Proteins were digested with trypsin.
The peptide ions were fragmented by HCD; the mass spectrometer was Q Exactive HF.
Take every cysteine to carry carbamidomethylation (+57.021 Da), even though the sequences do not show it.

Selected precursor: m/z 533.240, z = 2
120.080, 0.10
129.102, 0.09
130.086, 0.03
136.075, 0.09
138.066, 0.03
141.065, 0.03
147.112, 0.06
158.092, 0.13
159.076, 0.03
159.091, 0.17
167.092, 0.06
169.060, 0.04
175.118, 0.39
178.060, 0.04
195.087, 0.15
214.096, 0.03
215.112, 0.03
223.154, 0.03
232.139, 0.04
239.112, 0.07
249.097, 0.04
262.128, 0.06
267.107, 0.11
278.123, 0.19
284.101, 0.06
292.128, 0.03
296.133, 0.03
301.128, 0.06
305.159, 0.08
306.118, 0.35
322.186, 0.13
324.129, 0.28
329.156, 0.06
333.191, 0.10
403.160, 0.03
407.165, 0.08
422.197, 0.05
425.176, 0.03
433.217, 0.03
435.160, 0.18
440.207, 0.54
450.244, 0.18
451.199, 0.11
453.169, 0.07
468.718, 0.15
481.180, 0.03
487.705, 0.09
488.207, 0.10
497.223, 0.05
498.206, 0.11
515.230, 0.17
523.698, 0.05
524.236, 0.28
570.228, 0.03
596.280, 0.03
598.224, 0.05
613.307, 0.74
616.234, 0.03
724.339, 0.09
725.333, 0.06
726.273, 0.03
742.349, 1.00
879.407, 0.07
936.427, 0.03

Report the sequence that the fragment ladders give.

In neutral form, the 2+ precursor at m/z 533.240 has a mass of 1064.465 Da.

Here is the y series, read from the C-terminus and starting from water plus a proton (19.018):
y1 175.118: +156.100 = R
y2 322.186: +147.068 = F
y3 450.244: +128.058 = Q
y4 613.307: +163.063 = Y
y5 742.349: +129.042 = E
y6 879.407: +137.058 = H
y7 936.427: +57.020 = G
Going from the last y ion to the whole peptide (MH+): 129.05 = E

b series | from N-terminus | start H+ (1.007):
b ion 324.129: +323.122 = a gap that could be H + W
b ion 453.169: +129.040 = E
b ion 616.234: +163.065 = Y
Whole peptide (MH+, less water) minus the last b ion: 431.23 = an unresolved gap

EGHEYQFR, calculated mass 1064.468 Da, is the peptide that was matched.

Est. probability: 0.99
Peak identities: Imm-F 120.080 | Imm-Y 136.075 | y1-17 158.092 | a2 159.076 | int. GH-28 167.092 | b2-18 169.060 | y1 175.118 | int. GH 195.087 | int. HE-28 239.112 | int. HE-18 249.097 | int. HE 267.107 | int. YQ 292.128 | a3 296.133 | y2-17 305.159 | b3-18 306.118 | y2 322.186 | b3 324.129 | a4 425.176 | y3-17 433.217 | b4-18 435.160 | y6^2+ 440.207 | y3 450.244 | b4 453.169 | y7^2+ 468.718 | prec-18^2+ 524.236 | y4-17 596.280 | b5-18 598.224 | y4 613.307 | b5 616.234 | y5-18 724.339 | y5 742.349 | y6 879.407 | y7 936.427